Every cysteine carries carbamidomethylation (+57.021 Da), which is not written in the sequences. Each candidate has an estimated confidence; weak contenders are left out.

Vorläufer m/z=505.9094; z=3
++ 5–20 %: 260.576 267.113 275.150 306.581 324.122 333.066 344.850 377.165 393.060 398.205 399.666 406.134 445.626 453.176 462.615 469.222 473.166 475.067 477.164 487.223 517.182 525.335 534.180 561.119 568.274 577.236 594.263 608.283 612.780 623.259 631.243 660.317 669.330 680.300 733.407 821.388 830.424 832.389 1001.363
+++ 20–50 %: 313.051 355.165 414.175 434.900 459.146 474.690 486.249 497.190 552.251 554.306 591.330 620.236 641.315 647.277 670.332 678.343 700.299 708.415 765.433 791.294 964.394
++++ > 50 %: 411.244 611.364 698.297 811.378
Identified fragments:
* 377.165 = y3 +DDK
* 698.297 = y6 +GTY
* 811.378 = y7 +I
* 612.780 = y10^2 +FEH
* 568.274 = b4
* 623.259 = y5-H2O
* 414.175 = internal FEH
* 577.236 = internal YFEH
Matches:
* KYFEHIGTYDDK (confidence 90%)
Mods: none | Theoretical neutral mass: 1514.7042 Da | Intensity explained: 17% | Cleavages seen: 5 of 11 | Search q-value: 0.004 | Observed mass: 1514.706 Da | Order taken from the database: K1-Y2, F3-E4, G7-Y9, D10-K12
Looks chimeric with: QEYDESGPSIVHR (3+, m/z 506.24): y3 411.244, y5 611.364, y6 708.415, y7 765.433

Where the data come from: The digest was prepared with trypsin. The measurements were made on timsTOF Pro.